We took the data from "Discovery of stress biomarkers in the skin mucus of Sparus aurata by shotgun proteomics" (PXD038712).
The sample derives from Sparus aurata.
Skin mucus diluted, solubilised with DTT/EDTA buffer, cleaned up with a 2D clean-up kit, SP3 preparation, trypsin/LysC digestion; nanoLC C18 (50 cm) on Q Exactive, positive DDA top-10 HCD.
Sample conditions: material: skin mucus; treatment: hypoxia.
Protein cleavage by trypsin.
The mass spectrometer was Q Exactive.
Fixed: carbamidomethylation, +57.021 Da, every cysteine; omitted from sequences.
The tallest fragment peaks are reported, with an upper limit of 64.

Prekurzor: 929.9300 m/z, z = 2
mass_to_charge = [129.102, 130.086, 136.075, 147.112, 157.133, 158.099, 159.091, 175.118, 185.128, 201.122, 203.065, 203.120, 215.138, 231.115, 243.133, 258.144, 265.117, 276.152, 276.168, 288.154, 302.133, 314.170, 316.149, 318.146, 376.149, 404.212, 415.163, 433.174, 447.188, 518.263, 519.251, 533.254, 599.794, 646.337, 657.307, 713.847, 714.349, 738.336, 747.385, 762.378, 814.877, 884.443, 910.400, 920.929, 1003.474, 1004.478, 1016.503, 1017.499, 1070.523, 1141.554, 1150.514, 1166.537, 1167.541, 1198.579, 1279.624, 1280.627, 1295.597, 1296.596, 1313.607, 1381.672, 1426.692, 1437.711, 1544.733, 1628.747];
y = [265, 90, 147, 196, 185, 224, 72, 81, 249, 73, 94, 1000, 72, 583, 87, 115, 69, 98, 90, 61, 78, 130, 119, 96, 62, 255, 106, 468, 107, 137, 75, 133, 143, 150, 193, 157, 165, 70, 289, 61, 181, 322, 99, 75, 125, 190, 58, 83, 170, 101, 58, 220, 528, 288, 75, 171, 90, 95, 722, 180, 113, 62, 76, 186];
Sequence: MVSDIN(+0.98)GAWHTLEGAEK 0.99
Molecular formula: C80H123N21O28S; Monoisotopic mass: 1857.8567 Da; Precursor error: -6.1 ppm; Matched intensity: 66%; Cleavages seen: 14 of 16; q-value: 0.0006; Source protein: Actinin alpha 4 (ACTN4, A0A671W9K9); Residues: 435-451; Observed mass: 1857.845 Da; Order taken from the database: M1-V2, G14-A15
Labelled peaks:
129.102 → y1-H2O+
130.086 → y1-NH3+
147.112 → y1+
159.091 → Imm-W
203.065 → int(SD)
203.120 → a2+
215.138 → int(TL)
231.115 → b2+
243.133 → int(LE)
258.144 → y2-H2O+
276.152 → y2+
302.133 → int(VSD)
316.149 → int(SDI)
318.146 → b3+
404.212 → y4+
415.163 → b4-H2O+
433.174 → b4+
533.254 → y5+
599.794 → y11++
646.337 → y6+
657.307 → y12++
713.847 → y13++
714.349 → y13++ M+1
747.385 → y7+
814.877 → y15++
884.443 → y8+
920.929 → p-H2O++
1070.523 → y9+
1141.554 → y10+
1198.579 → y11+
1295.597 → y12-H2O+
1296.596 → y12-H2O+ M+1
1313.607 → y12+
1426.692 → y13+
1628.747 → y15+